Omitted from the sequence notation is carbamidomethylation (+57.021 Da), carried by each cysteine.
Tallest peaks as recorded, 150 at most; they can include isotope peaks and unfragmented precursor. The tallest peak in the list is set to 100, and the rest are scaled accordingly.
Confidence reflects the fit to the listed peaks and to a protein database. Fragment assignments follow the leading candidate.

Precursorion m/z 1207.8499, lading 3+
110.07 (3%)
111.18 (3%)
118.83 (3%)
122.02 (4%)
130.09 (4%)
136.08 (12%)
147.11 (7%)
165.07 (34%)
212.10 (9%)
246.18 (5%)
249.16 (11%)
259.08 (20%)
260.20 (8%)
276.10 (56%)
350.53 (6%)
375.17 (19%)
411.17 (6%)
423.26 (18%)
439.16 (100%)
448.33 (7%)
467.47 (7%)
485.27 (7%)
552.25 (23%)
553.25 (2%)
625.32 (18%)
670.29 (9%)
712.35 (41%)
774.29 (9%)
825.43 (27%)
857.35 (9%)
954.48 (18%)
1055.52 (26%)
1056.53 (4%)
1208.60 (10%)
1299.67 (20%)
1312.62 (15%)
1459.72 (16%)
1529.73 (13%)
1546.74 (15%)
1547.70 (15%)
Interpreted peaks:
y1	147.11
y2	260.20
y3	423.26
y5	625.32
y6	712.35
y7	825.43
y8	954.48
y9	1055.52
y11	1312.62
y13	1546.74
b2	276.10
b3	439.16
b4	552.25
y1-NH3	130.09
b2-CH4SO	212.10
b2-NH3	259.08
b3-CH4SO	375.17
a3	411.17
immonium H	110.07
immonium Y	136.08
b4 iso1	553.25
y9 iso1	1056.53
Putative peptide: M[Oxidation]QYLYADGDNHVFM[Oxidation]DNESFEQTELSSDYLK - fairly high, 90%
PTMs: oxidation on M1 and oxidation on M14; Calculated mass: 3620.5236 Da; Mass error: +1.2 ppm; Intensity explained: 70%; Bonds covered: 13 of 29; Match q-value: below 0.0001; Protein's organism: Staphylococcus aureus; Measured neutral mass: 3620.528 Da

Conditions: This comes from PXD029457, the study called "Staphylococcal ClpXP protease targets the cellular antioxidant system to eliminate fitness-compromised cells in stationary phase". The biological source of the sample is Staphylococcus aureus. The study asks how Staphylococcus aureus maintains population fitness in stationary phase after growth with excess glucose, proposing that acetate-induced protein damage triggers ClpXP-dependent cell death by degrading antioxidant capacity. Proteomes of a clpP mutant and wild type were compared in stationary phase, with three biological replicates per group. Protein digestion was performed with trypsin. Instrument of acquisition: Orbitrap Fusion Lumos.